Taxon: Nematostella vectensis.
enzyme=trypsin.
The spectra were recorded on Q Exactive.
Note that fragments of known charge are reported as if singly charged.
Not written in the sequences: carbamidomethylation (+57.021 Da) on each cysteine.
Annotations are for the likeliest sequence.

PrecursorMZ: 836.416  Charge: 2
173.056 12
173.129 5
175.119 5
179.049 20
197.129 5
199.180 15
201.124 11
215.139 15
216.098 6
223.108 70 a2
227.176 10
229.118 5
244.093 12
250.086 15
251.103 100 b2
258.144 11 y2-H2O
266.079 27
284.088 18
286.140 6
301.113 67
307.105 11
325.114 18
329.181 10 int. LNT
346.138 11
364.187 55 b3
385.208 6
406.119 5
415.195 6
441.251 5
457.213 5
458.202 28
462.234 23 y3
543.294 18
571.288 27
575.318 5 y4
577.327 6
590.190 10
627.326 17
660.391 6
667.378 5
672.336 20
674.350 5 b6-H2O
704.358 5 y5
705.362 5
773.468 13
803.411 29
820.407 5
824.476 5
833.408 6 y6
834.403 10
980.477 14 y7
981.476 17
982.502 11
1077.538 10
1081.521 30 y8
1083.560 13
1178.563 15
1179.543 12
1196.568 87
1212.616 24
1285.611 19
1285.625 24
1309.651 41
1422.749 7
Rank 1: SYLLNTFEELWEK [high]
Mods: none
Calculated monoisotopic mass: 1670.8192 Da
Explained intensity: 29%
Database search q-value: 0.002
Specificity: one end was not made by the enzyme
Order not shown by the fragments: S1-Y2, L4-N5, W11-K13